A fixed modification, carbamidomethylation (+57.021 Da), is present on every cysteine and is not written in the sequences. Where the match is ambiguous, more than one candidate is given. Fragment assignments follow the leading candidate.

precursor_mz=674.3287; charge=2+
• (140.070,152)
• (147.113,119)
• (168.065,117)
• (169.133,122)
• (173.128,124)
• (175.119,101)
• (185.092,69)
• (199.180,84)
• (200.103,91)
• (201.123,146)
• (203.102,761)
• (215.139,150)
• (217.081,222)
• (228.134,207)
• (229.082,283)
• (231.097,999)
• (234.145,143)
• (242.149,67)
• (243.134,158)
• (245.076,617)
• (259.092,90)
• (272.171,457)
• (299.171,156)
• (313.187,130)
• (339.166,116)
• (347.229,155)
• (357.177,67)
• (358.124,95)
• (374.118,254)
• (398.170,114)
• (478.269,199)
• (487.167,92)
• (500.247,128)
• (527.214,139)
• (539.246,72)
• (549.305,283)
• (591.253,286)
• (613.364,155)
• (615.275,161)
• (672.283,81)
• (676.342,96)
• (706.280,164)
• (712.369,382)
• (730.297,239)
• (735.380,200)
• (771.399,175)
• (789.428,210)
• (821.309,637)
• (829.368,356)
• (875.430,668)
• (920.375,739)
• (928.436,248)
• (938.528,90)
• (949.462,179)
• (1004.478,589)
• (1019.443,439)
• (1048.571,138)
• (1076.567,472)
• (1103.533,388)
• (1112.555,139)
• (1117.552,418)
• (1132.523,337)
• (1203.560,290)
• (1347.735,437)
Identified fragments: y1 +K at 147.113, y2 +S at 234.145, y3 +L at 347.229, y4 +M at 478.269, y5 +A at 549.305, y6 +Y at 712.369, y7 +Y at 875.430, y8 +E at 1004.478, y9 +I at 1117.552, b2 +TE at 231.097, a2 at 203.102, internal YYA at 398.170, internal EYYA at 527.214
Rank 1: TEIEYYAMLSK
Confidence: 99%
Lower-ranked matches: n/a
Mods: none | Monoisotopic mass: 1346.6428 Da | Intensity explained: 31% | Bond coverage: 9 of 10 | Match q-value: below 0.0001 | From protein: Large ribosomal subunit protein eL30 (G4VQR9) | Species: Schistosoma mansoni | Precursor neutral mass: 1346.643 Da | Residues the ladder does not order: T1-E2

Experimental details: Organism: Schistosoma mansoni. The protein sample was treated with trypsin for digestion. Recorded on Q Exactive HF.